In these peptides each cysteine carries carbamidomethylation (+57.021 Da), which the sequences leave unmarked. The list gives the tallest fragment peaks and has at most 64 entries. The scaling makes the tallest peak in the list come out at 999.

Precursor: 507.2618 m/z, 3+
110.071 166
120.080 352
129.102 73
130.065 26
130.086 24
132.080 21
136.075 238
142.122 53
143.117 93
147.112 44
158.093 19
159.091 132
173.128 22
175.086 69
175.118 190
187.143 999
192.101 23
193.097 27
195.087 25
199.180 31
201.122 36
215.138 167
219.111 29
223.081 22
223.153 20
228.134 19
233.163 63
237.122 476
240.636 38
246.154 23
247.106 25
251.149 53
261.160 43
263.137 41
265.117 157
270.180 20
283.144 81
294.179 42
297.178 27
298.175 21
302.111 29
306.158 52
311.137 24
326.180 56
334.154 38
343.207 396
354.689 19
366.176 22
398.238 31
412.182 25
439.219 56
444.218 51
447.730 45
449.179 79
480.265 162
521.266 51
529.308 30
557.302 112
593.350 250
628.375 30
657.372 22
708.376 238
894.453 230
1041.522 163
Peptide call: TLTYFWDLHPAR
Confidence: very high
Alternatives: nothing close
PTMs: none | Error: +1.1 ppm | Matched intensity: 82% | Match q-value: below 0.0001 | Neutral mass: 1518.764 Da | Order not shown by the fragments: T1-L2, T3-Y4
What each peak is:
110.071 → immonium H
120.080 → immonium F
136.075 → immonium Y
158.093 → y1-NH3
159.091 → immonium W
175.118 → y1
187.143 → a2
215.138 → b2
223.153 → LH-CO internal
237.122 → TY-CO internal
240.636 → y4++
246.154 → y2
247.106 → TY-H2O internal
251.149 → LH internal
265.117 → TY internal
283.144 → YF-CO internal
297.178 → y5++
298.175 → b3-H2O
302.111 → WD internal
306.158 → FW-CO internal
311.137 → YF internal
326.180 → y3-NH3
334.154 → FW internal
343.207 → y3
354.689 → y6++
366.176 → DLH internal
412.182 → TYF internal
439.219 → y7-NH3++
447.730 → y7++
449.179 → FWD internal
480.265 → y4
521.266 → y8++
593.350 → y5
708.376 → y6
894.453 → y7
1041.522 → y8

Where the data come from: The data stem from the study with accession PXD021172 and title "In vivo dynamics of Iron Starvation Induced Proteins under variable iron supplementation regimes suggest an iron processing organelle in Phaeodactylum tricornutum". The sample was obtained from Phaeodactylum tricornutum. The sample: material: cells. Protease for the digest: trypsin. The data come from Q Exactive Plus.